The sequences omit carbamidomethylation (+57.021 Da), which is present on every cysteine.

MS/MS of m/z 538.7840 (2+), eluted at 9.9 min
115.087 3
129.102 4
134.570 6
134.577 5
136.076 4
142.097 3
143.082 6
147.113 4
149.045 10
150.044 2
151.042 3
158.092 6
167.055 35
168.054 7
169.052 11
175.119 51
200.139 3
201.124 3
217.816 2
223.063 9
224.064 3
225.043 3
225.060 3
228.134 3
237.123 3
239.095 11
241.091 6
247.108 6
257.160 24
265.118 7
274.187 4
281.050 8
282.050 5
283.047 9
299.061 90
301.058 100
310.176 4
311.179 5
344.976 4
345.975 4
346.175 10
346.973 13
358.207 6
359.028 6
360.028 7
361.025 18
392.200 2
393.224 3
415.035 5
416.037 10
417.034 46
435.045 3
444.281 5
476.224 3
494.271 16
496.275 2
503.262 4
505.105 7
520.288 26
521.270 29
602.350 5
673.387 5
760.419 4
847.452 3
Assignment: AASSSASAPVTK, 90%
Elemental formula: C44H77N13O18
Theoretical neutral mass: 1075.5510 Da
Precursor mass error: +2.3 ppm
Protein match: U2 small nuclear ribonucleoprotein A' (A0A0F7SW45)
Order taken from the database: S7-A8, P9-T11
Interpreted peaks: 143.082 b2 | 673.387 y7 | 602.350 y6 | 444.281 y4 | 503.262 y11^2 | 129.102 y1-H2O | 147.113 y1 | 760.419 y8 | 115.087 a2 | 847.452 y9

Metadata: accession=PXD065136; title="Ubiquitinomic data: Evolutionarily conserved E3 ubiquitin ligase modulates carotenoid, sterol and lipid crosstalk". The biological material was derived from Phaffia rhodozyma. Protein cleavage by trypsin. Fragmentation was carried out by HCD, with Q Exactive HF-X as the instrument.